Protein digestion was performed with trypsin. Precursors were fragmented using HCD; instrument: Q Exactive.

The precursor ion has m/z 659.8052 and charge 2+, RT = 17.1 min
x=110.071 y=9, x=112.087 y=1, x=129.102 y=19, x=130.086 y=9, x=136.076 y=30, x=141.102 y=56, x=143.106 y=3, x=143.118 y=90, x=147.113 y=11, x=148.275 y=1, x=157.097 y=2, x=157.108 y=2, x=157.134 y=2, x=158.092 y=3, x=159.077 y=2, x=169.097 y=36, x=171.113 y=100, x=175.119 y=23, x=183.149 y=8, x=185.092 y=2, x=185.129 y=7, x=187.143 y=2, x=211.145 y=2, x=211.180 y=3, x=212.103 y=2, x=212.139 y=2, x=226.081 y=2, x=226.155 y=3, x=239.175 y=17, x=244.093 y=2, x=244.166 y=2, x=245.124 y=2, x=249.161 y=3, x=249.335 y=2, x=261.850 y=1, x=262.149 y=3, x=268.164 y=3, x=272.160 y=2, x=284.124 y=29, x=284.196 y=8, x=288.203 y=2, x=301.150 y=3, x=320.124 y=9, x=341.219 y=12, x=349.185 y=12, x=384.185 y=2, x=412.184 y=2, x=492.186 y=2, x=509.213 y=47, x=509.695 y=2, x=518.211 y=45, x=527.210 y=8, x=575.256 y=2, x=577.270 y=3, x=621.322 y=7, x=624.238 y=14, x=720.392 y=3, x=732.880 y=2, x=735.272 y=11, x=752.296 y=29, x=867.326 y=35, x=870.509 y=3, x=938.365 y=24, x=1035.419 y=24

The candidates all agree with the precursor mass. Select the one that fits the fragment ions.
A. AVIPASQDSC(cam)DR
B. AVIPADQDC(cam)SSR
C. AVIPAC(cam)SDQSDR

AVIPADQDC(cam)SSR, option B. A count of matched b and y ions gives 7 for A, 12 for B and 7 for C.

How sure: 99%
Peak assignments: 171.113 b(2), 143.118 a(2), 141.102 PA-CO internal, 509.213 y(4), 518.211 y(9)^2, 169.097 PA internal, 867.326 y(7), 752.296 y(6), 284.124 PAD internal, 1035.419 y(9), 938.365 y(8), 175.119 y(1), 624.238 y(5), 349.185 y(3), 735.272 y(6)-NH3, 284.196 b(3), 183.149 IP-CO internal, 527.210 PADQD internal, 158.092 y(1)-NH3, 262.149 y(2), 211.145 IP internal, 244.093 DQ internal, 245.124 y(2)-NH3, 492.186 y(4)-NH3, 412.184 PADQ internal, 509.695 y(9)-NH3^2, 157.108 y(1)-H2O, 112.087 R-NH3 immonium